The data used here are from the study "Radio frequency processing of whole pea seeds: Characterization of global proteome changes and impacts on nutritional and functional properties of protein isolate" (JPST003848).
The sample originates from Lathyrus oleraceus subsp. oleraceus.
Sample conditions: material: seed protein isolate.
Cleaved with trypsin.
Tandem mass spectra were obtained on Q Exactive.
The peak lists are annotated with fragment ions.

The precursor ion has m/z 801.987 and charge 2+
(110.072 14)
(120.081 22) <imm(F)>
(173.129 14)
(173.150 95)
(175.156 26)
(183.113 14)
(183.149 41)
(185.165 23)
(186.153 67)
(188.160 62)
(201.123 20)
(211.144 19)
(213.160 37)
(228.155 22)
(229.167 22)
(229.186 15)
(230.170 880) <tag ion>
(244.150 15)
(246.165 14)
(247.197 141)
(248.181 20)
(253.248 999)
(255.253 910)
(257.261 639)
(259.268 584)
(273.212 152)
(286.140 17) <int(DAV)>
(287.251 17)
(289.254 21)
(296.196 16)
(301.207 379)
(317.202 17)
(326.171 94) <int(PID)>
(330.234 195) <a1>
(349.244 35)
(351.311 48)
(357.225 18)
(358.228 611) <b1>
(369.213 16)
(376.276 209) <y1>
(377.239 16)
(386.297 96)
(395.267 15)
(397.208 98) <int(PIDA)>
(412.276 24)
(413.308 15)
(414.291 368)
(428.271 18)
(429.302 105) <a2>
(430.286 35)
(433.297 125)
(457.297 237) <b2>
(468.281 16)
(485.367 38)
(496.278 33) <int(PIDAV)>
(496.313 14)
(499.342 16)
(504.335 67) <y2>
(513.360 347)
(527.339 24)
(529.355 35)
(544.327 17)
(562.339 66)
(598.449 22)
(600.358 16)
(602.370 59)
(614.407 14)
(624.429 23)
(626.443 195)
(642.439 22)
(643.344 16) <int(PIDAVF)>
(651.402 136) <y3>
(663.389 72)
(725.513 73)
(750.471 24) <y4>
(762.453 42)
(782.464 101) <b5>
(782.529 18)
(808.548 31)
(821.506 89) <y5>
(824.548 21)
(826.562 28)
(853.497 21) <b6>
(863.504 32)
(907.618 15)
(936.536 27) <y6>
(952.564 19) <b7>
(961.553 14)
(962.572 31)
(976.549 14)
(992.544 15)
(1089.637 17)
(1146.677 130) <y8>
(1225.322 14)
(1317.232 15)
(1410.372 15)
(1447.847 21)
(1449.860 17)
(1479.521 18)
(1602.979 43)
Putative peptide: (+229.16)-QVPIDAVFQK(+229.16)
ID confidence: high
Modified residues: a TMT 6/10/11-plex tag on the N-terminus and a TMT 6/10/11-plex tag on K10
Molecular formula: C69[13C]8H125N15[15N]2O19
Bonds covered: 8 of 9
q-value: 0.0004
Organism: Pisum sativum
Measured neutral mass: 1601.959 Da
Likely interfering peptide: (+229.16)-AIVIVTVNEGK(+229.16), 2+, precursor 801.01. Ions: 414.291 is b2; 433.297 is y2; 513.360 is b3; 562.339 is y3; 626.443 is b4; 725.513 is b5; 826.562 is b6